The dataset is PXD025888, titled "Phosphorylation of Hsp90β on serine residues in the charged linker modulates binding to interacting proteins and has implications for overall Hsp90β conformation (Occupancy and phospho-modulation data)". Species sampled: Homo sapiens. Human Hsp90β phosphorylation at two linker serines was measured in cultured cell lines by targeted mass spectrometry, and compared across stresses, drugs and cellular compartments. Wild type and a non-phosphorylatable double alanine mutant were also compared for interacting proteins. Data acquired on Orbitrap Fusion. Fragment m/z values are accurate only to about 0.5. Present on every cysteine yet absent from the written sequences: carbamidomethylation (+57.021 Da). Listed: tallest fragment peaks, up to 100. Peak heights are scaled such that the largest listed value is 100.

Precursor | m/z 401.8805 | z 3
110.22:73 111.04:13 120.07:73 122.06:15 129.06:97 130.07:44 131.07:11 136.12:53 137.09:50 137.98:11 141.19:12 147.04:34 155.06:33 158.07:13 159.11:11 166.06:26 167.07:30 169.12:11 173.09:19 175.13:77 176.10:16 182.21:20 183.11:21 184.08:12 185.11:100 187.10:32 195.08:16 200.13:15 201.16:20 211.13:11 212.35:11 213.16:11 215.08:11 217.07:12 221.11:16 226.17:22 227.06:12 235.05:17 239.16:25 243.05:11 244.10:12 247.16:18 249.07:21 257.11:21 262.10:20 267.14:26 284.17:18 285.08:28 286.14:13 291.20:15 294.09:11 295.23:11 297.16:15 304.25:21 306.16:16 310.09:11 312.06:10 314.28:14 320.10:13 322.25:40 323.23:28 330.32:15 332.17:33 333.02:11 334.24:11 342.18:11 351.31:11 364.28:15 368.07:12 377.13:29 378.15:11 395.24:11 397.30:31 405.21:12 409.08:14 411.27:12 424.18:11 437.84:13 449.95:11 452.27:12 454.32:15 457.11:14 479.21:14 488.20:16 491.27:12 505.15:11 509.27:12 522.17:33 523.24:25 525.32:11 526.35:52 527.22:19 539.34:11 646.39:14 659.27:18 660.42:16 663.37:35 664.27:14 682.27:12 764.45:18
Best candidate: K(+8)GDMTHELVR(+10)
Posterior probability: 99%
Mods: a heavy SILAC label on K1 and a heavy SILAC label on R10 | Calculated monoisotopic mass: 1202.6197 Da | Backbone bonds with an ion: 7 of 9 | Species: Homo sapiens | Precursor neutral mass: 1202.620 Da | Residues whose order the peaks leave open: K1-D3
Explained peaks:
imm(H): 110.22
b3^2: 155.06
y1-H2O: 167.07
y1: 185.11
y2: 284.17
y5^2: 332.17
y3: 397.30
y4: 526.35
y4 13C: 527.22
y5: 663.37
y5 13C: 664.27
y6: 764.45